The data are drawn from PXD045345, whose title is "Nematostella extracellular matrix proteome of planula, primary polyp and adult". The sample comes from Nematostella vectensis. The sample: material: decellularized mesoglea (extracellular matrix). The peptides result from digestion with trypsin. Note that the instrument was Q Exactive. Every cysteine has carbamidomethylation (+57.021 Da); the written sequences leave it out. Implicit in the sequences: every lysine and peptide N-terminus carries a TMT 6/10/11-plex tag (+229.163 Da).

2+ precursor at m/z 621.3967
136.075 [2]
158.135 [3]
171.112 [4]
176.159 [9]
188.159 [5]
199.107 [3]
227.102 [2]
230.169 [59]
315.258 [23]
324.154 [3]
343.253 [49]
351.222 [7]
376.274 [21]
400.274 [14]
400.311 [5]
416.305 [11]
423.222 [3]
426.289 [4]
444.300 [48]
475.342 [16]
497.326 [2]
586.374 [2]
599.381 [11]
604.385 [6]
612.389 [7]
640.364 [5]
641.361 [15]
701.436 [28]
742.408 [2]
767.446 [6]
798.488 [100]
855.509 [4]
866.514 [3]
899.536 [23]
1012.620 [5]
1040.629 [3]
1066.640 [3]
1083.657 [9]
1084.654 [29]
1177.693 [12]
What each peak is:
mz,ion
798.488,y5
230.169,tag ion
343.253,b1
444.300,b2
701.436,y4
315.258,a1
899.536,y6
376.274,y1
475.342,y2
416.305,a2
351.222,y4^2
612.389,p-H2O^2
767.446,b5
604.385,y3
426.289,b2-H2O
171.112,TP-CO internal
866.514,b6
324.154,PPE internal
423.222,PPEV internal
199.107,TP internal
227.102,PE internal
586.374,y3-H2O
Proposed sequence: LTPPEVK (0.99)
Modified residues: only the fixed ones
Calculated mass: 1240.7797 Da
Precursor mass error: -0.7 ppm
Bond coverage: 6 of 6
Source protein: Proteasome subunit alpha type (NEMVEDRAFT_v1g165493, A7S263)
Organism: Nematostella vectensis